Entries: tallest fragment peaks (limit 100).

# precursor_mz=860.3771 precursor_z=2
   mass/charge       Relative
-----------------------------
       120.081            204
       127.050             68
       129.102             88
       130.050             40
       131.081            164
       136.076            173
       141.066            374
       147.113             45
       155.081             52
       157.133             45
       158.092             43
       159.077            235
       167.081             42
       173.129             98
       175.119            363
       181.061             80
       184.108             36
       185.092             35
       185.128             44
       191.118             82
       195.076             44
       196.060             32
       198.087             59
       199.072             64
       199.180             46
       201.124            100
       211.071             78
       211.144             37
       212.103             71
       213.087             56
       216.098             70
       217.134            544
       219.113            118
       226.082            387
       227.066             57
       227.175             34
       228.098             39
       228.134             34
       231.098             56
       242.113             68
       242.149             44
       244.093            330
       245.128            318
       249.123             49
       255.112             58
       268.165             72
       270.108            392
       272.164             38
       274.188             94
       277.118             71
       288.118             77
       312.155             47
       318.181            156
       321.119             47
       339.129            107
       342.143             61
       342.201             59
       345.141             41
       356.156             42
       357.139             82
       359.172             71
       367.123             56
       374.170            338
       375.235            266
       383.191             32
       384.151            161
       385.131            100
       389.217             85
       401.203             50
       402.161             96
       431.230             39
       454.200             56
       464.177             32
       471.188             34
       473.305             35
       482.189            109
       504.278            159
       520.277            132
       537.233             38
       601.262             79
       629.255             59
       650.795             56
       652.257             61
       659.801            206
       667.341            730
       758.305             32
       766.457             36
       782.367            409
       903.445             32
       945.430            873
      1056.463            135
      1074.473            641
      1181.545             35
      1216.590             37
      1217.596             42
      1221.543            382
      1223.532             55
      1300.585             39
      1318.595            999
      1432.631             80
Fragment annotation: 175.119 = y1+, 274.188 = y2+, 375.235 = y3+, 504.278 = y4+, 667.341 = y5+, 782.367 = y6+, 945.430 = y7+, 1074.473 = y8+, 1221.543 = y9+, 1318.595 = y10+, 659.801 = y10++, 1432.631 = y11+, 159.077 = b2+, 288.118 = b3+, 402.161 = b4+, 158.092 = y1-NH3+, 1056.463 = y8-H2O+, 1300.585 = y10-H2O+, 650.795 = y10-H2O++, 141.066 = b2-H2O+, 270.108 = b3-H2O+, 384.151 = b4-H2O+, 385.131 = b4-NH3+, 482.189 = b5-NH3+, 629.255 = b6-NH3+, 758.305 = b7-NH3+, 131.081 = a2+, 173.129 = internal TV-CO, 184.108 = internal NP-CO, 201.124 = internal TV, 212.103 = internal NP, 213.087 = internal TE-H2O, 216.098 = internal EN-CO, 217.134 = internal PF-CO, 226.082 = internal EN-H2O, 231.098 = internal TE, 244.093 = internal EN, 245.128 = internal PF, 249.123 = internal FE-CO, 277.118 = internal FE, 345.141 = internal TEN, 359.172 = internal NPF, 374.170 = internal PFE, 537.233 = internal PFEY, 652.257 = internal PFEYD, 120.081 = F immonium, 136.076 = Y immonium
Likeliest peptide: GTENPFEYDYETVR (almost certain, 99%)
Modified residues: none; Chemical formula: C76H106N18O28; Cleavages seen: 12 of 13; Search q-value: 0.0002; Neutral mass: 1718.740 Da

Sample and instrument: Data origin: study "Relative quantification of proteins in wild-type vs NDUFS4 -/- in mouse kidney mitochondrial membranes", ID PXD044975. Organism: Mus musculus. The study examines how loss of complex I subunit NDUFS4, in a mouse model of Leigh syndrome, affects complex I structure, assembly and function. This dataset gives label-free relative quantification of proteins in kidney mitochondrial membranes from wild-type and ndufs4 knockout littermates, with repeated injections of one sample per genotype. Sample conditions: material: kidney mitochondrial membranes; genotype: wild type; health: healthy; time: age 4-5 weeks. The protease here was trypsin. Peptides were fragmented with HCD and the spectra were recorded on Q Exactive HF.